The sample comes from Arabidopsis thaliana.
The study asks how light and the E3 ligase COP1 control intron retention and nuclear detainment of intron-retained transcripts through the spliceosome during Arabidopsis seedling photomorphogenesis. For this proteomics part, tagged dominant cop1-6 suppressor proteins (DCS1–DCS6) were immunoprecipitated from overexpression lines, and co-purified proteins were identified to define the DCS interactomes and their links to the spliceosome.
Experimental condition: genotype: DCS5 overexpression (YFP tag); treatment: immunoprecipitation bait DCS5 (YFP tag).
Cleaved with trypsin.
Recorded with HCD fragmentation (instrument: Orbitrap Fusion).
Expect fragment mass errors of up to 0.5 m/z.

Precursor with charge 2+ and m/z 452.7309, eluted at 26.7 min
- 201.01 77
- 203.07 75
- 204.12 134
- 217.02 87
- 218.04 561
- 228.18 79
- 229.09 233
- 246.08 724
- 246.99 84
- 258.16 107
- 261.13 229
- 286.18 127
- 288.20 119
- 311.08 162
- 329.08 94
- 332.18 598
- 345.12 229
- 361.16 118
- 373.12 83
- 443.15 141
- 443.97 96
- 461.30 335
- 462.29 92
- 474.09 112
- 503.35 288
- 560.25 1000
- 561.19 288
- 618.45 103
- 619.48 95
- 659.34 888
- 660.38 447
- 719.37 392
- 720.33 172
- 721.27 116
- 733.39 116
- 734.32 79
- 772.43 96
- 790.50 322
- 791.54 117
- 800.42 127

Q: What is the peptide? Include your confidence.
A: NMVVEAGGK [99%]

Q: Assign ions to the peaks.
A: y2+ at 204.12, a2+ at 218.04, b2-H2O+ at 228.18, b2-NH3+ at 229.09, b2+ at 246.08, y3+ at 261.13, y4+ at 332.18, b3+ at 345.12, y5+ at 461.30, y5+ isotope at 462.29, y6+ at 560.25, y6+ isotope at 561.19, y7+ at 659.34, y7+ isotope at 660.38, y8-H2O+ at 772.43, y8+ at 790.50, y8+ isotope at 791.54

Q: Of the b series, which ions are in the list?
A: b2 and b3.

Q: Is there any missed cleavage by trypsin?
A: No, none.

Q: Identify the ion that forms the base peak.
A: At m/z 560.25: y6+, corresponding to the last 6 residues (VEAGGK), charge 1+.